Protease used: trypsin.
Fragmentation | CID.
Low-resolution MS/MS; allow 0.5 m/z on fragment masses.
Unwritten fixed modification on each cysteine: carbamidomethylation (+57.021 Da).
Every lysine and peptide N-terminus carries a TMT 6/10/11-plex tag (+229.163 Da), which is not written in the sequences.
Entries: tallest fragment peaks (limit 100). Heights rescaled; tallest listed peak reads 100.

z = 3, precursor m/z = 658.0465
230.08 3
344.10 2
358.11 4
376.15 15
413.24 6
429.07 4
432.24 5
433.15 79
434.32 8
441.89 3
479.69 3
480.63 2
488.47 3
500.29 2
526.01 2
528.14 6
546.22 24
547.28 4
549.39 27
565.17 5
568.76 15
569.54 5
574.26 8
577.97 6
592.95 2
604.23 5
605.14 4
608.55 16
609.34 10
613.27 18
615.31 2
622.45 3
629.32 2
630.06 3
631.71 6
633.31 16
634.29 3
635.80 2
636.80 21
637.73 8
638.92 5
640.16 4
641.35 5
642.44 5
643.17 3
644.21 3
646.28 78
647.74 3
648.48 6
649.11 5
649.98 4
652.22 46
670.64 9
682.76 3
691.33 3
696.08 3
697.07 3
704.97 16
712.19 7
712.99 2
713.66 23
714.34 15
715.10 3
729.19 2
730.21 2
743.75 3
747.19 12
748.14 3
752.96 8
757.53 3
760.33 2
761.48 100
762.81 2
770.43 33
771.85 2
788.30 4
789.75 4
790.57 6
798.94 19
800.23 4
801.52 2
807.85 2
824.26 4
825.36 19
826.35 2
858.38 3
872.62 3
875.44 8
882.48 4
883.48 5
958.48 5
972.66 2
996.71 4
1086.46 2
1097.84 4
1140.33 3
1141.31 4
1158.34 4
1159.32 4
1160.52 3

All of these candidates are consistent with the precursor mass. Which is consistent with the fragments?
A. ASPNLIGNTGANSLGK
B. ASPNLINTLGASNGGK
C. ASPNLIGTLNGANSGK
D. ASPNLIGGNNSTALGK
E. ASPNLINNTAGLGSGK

A, ASPNLIGNTGANSLGK.

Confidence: 99%
Interpreted peaks: 358.11 y1-H2O+; 376.15 y1+; 433.15 y2+; 434.32 y2+ isotope; 546.22 y3+; 547.28 y3+ isotope; 549.39 b9++; 568.76 b10-H2O++; 613.27 b11++; 615.31 y4-H2O+; 633.31 y4+; 634.29 y4+ isotope; 652.22 p-H2O+++; 670.64 b12++; 704.97 b13-H2O++; 712.19 b5+; 712.99 b5+ isotope; 713.66 b13++; 747.19 y5+; 748.14 y5+ isotope; 761.48 b14-H2O++; 770.43 b14++; 798.94 b15++; 825.36 b6+; 826.35 b6+ isotope; 858.38 y7-NH3+; 875.44 y7+; 882.48 b7+